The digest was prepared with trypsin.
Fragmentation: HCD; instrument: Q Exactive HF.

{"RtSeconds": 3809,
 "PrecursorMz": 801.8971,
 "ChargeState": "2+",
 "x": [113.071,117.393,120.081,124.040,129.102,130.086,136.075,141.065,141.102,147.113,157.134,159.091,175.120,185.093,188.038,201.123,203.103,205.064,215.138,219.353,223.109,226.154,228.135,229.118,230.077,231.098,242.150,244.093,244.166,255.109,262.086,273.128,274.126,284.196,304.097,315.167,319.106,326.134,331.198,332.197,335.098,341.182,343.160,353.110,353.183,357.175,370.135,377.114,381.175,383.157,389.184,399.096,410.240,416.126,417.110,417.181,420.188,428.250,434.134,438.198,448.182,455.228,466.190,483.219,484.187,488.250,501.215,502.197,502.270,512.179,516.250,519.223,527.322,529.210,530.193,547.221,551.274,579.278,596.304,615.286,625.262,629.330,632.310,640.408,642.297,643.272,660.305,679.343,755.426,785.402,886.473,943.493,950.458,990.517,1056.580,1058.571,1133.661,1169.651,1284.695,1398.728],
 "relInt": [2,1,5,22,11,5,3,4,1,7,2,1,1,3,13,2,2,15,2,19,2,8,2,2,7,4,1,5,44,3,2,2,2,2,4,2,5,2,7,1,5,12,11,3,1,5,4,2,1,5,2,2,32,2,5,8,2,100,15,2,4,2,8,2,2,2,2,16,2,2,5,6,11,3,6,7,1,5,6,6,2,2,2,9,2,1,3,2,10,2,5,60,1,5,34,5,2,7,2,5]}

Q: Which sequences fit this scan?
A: GM[Oxidation]NDLLGMDLVPSPK [firm]

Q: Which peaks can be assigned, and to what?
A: y1-18 129.10; y1-17 130.09; b2-64 141.07; y1 147.11; int. PS 185.09; int. DL-28 201.12; b2 205.06; y2-18 226.15; int. DL 229.12; int. ND 230.08; y2 244.17; b3-64 255.11; int. M[Oxidation]N 262.09; int. LLG 284.20; int. GMD 304.10; b3 319.11; y3 331.20; int. NDL 343.16; b4-64 370.14; int. M[Oxidation]ND 377.11; y4-18 410.24; b4-18 416.13; b4-17 417.11; int. LGMD 417.18; y4 428.25; b4 434.13; b5-64 483.22; a5 519.22; y5 527.32; b5-18 529.21; b5-17 530.19; b5 547.22; b6-64 596.30; a6 632.31; y6 640.41; b6-18 642.30; b6-17 643.27; b6 660.31; y7 755.43; y8 886.47; y9 943.49; y10 1056.58; y11 1169.65; y12 1284.70; y13 1398.73

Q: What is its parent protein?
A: Cytochrome c oxidase subunit 5A, mitochondrial (COX5A, Q94514), residues 61 to 75.